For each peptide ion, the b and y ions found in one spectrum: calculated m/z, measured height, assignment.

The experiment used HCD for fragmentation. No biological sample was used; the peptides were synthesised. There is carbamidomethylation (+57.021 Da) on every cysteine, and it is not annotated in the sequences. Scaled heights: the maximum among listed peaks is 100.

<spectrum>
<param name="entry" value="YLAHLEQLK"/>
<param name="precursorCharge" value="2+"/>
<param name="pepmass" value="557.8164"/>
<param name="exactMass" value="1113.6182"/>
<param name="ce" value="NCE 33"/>
<mz>147.113 260.197 277.155 348.192 384.224 388.255 419.743 428.222 476.285 485.251 517.298 598.335 630.382 727.377 767.441 838.478 855.436 951.562 968.520</mz>
<intensity>32 16 48 5 71 10 63 4 29 13 28 13 60 16 50 100 25 9 9</intensity>
<ion>"y1" "y2" "b2" "b3" "y6^2" "y3" "y7^2" "b7^2" "y8^2" "b4" "y4" "b5" "y5" "b6" "y6" "y7" "b7" "y8" "b8"</ion>
</spectrum>

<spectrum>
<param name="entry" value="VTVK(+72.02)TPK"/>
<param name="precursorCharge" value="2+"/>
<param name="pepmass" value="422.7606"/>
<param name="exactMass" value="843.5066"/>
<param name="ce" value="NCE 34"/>
<mz>147.113 201.123 244.166 300.192 322.703 345.213 373.226 545.329 644.398 745.445</mz>
<intensity>13 39 100 22 8 52 1 65 90 98</intensity>
<ion>"y1" "b2" "y2" "b3" "y5^2" "y3" "y6^2" "y4" "y5" "y6"</ion>
</spectrum>

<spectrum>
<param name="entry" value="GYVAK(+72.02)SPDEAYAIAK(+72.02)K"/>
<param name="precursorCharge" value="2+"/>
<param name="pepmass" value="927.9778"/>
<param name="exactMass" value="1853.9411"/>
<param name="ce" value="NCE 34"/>
<mz>147.113 221.092 320.160 347.229 391.198 418.266 531.350 591.314 602.387 765.451 965.530 1080.557 1177.610 1264.642 1464.758 1535.795</mz>
<intensity>15 71 72 25 33 55 27 13 17 13 13 13 87 100 13 19</intensity>
<ion>"y1" "b2" "b3" "y2" "b4" "y3" "y4" "b5" "y5" "y6" "y8" "y9" "y10" "y11" "y12" "y13"</ion>
</spectrum>

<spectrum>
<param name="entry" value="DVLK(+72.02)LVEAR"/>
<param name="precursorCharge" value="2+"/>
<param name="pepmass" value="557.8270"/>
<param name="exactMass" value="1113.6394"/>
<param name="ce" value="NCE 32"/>
<mz>175.119 215.103 246.156 294.179 328.187 375.199 394.237 450.779 474.267 528.303 587.351 641.387 740.455 787.467 900.551 940.535</mz>
<intensity>44 66 31 1 19 19 27 24 42 12 100 4 1 51 50 1</intensity>
<ion>"y1" "b2" "y2" "y5^2" "b3" "y3" "y6^2" "y7^2" "y4" "b4" "y5" "b5" "b6" "y6" "y7" "b8"</ion>
</spectrum>

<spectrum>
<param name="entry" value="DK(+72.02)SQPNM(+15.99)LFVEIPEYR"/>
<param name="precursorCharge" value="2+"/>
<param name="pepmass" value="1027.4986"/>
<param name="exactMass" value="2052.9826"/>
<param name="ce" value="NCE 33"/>
<mz>175.119 316.150 338.182 564.278 677.362 806.404 905.473 1052.541 1523.756</mz>
<intensity>100 52 33 78 20 26 19 23 20</intensity>
<ion>"y1" "b2" "y2" "y4" "y5" "y6" "y7" "y8" "y12"</ion>
</spectrum>

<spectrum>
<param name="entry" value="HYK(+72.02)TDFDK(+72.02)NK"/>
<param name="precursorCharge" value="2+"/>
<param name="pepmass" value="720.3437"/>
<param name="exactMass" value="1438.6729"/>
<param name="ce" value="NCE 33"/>
<mz>147.113 261.156 301.130 461.272 501.246 576.299 602.293 651.814 717.320 723.367 838.394 864.389 939.442 979.416 1139.558 1179.532 1293.575 1302.621</mz>
<intensity>24 42 100 43 23 15 10 3 23 29 19 13 52 47 76 22 11 49</intensity>
<ion>"y1" "y2" "b2" "y3" "b3" "y4" "b4" "y9^2" "b5" "y5" "y6" "b6" "y7" "b7" "y8" "b8" "b9" "y9"</ion>
</spectrum>

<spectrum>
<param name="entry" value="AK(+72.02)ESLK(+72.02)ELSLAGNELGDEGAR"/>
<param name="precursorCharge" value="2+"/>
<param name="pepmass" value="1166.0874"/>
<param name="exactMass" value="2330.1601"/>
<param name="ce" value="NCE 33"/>
<mz>175.119 246.156 272.160 303.178 401.203 432.220 488.235 547.247 601.319 604.269 717.353 801.435 846.395 930.478 960.438 1017.460 1043.562 1088.497 1201.581 1288.613 1401.697 1530.740 1730.856</mz>
<intensity>32 4 65 31 41 73 22 9 20 36 25 16 10 13 12 100 9 99 41 85 43 32 13</intensity>
<ion>"y1" "y2" "b2" "y3" "b3" "y4" "b4" "y5" "b5" "y6" "y7" "b6" "y8" "b7" "y9" "y10" "b8" "y11" "y12" "y13" "y14" "y15" "y16"</ion>
</spectrum>

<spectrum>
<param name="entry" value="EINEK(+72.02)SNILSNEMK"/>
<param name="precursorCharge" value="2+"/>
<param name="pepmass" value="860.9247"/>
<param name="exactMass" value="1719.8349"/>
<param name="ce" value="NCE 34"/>
<mz>147.113 243.134 278.153 357.177 407.196 444.209 521.239 608.271 721.355 722.352 834.439 948.482 1035.514 1235.630 1364.673 1478.716</mz>
<intensity>36 46 33 20 11 43 25 79 71 29 21 25 100 38 17 13</intensity>
<ion>"y1" "b2" "y2" "b3" "y3" "b7^2" "y4" "y5" "y6" "b12^2" "y7" "y8" "y9" "y10" "y11" "y12"</ion>
</spectrum>

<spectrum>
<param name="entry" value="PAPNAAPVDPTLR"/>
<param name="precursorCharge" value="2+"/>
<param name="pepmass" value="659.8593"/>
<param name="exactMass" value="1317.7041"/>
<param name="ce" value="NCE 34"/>
<mz>169.097 175.119 266.150 288.203 380.193 399.229 434.748 451.230 470.267 486.303 522.267 575.814 601.330 611.333 619.320 700.399 797.452 833.415 868.489 939.526 1053.569 1150.621 1221.659</mz>
<intensity>10 15 1 2 3 6 1 5 1 79 5 10 4 1 1 3 100 1 25 21 16 14 2</intensity>
<ion>"b2" "y1" "b3" "y2" "b4" "y7^2" "y8^2" "b5" "y9^2" "y4" "b6" "y11^2" "y5" "y12^2" "b7" "y6" "y7" "b9" "y8" "y9" "y10" "y11" "y12"</ion>
</spectrum>

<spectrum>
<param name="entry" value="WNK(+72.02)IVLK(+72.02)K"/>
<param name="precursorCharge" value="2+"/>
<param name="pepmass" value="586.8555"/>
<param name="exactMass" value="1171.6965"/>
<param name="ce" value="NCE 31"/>
<mz>147.113 301.130 347.229 436.794 460.313 493.816 559.381 614.330 672.465 713.398 826.482 872.582 986.624</mz>
<intensity>84 24 97 8 72 1 100 19 80 3 6 76 49</intensity>
<ion>"y1" "b2" "y2" "y6^2" "y3" "y7^2" "y4" "b4" "y5" "b5" "b6" "y6" "y7"</ion>
</spectrum>

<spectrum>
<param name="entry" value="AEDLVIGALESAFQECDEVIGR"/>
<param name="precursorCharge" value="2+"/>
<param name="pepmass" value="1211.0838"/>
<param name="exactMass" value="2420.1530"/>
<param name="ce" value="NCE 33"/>
<mz>175.119 201.087 232.140 316.114 345.224 429.198 444.293 528.266 573.336 688.362 848.393 977.436 1105.494 1252.563 1323.600 1410.632 1539.674 1652.758 1723.796 1780.817 1893.901</mz>
<intensity>27 17 23 100 16 39 16 20 37 7 21 16 13 33 20 42 25 28 8 38 17</intensity>
<ion>"y1" "b2" "y2" "b3" "y3" "b4" "y4" "b5" "y5" "y6" "y7" "y8" "y9" "y10" "y11" "y12" "y13" "y14" "y15" "y16" "y17"</ion>
</spectrum>

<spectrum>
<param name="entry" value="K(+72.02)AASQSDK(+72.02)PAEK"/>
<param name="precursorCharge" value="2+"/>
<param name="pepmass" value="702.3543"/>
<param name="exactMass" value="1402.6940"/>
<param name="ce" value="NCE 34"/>
<mz>147.113 272.160 276.155 343.198 347.193 430.230 444.245 487.743 558.288 644.361 759.388 760.347 846.420 960.463 974.479 1061.511 1132.548 1203.585</mz>
<intensity>7 54 9 72 5 9 100 1 2 34 11 3 41 3 17 50 79 27</intensity>
<ion>"y1" "b2" "y2" "b3" "y3" "b4" "y4" "y8^2" "b5" "y5" "y6" "b7" "y7" "b8" "y8" "y9" "y10" "y11"</ion>
</spectrum>